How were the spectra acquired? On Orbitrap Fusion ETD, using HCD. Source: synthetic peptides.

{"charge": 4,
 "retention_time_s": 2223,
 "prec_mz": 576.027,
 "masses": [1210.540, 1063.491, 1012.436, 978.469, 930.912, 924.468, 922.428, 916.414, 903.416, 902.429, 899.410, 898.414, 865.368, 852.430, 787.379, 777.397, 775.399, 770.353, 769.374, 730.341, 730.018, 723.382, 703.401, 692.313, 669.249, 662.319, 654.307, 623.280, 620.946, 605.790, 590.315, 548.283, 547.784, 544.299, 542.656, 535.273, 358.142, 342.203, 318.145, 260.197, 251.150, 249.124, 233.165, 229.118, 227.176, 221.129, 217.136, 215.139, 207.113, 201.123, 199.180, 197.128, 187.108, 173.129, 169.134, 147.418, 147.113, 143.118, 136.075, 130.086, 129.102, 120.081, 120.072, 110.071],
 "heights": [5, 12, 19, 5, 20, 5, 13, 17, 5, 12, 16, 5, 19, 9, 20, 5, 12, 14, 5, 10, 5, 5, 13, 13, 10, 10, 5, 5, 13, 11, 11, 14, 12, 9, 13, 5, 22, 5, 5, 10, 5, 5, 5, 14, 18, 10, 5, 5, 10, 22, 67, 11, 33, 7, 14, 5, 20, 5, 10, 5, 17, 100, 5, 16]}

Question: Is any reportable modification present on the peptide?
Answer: Reportable modification: yes; deamidation on N5 and oxidation on M16.

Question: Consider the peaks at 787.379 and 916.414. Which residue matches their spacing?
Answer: Peak-to-peak difference 129.035; matches glutamate (E), residue mass 129.043.

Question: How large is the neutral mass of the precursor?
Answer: 2300.079 Da, calculated as (m/z − 1.00728) × 4.

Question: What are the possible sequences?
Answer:
- IIDVN[Deamidated]DHSPVFFENEM[Oxidation]HLK - fairly confident

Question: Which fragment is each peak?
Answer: immonium H at 110.071 | immonium F at 120.081 | y1-18 at 129.102 | y1-17 at 130.086 | y1 at 147.113 | PV-28 internal at 169.134 | PV internal at 197.128 | a2 at 199.180 | ID-28 internal at 201.123 | b2 at 227.176 | ID internal at 229.118 | HL internal at 251.150 | y2 at 260.197 | b3 at 342.203 | y4 at 544.299 | y9^2 at 605.790 | y15^3 at 620.946 | b6-17 at 654.307 | y17^3 at 692.313 | y6-64 at 723.382 | y6-18 at 769.374 | y6-17 at 770.353 | y6 at 787.379 | y7-64 at 852.430 | y7-18 at 898.414 | y7 at 916.414 | y15^2 at 930.912 | b17-18^2 at 1012.436 | y8 at 1063.491